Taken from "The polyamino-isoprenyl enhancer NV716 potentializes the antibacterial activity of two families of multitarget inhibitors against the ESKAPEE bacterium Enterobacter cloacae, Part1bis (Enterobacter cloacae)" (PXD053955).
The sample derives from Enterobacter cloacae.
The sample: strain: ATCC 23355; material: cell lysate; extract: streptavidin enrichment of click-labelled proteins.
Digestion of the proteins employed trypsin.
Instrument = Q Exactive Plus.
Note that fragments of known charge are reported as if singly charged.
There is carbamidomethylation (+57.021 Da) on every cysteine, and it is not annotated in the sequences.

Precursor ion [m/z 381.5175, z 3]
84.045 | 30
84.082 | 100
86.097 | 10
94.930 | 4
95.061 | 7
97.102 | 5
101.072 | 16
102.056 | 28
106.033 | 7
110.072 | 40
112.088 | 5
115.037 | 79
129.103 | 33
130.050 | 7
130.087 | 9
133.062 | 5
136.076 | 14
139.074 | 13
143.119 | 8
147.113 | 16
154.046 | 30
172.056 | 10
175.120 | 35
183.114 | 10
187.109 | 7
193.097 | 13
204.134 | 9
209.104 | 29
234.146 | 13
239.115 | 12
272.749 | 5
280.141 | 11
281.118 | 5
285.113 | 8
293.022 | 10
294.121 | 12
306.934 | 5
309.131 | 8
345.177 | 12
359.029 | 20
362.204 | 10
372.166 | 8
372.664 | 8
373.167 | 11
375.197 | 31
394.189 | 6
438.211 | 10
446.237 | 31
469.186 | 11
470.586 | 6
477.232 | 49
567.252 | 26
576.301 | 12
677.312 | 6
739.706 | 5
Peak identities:
| m/z | ion |
|---|---|
| 147.113 | y1 +K |
| 234.146 | y2 +S |
| 362.204 | y3 +Q |
| 477.232 | y4 +D |
| 576.301 | y5 +V |
| 209.104 | b2 +AH |
| 280.141 | b3 +A |
| 438.211 | b5 +TG |
| 567.252 | b6 +E |
| 129.103 | y1-H2O |
| 130.087 | y1-NH3 |
| 345.177 | y3-NH3 |
| 84.045 | E-H2O immonium |
| 84.082 | K-NH3 immonium |
| 101.072 | Q immonium |
| 102.056 | E immonium |
| 110.072 | H immonium |
Peptide call: AHATGEVDQSK
Estimated probability: 99%
Close rivals: n/a
Theoretical neutral mass: 1141.5364 Da
Error: -5.0 ppm
Share of listed intensity explained: 48%
Backbone bonds with an ion: 8 of 10
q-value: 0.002
Precursor neutral mass: 1141.531 Da
Order not shown by the fragments: A1-H2, T4-G5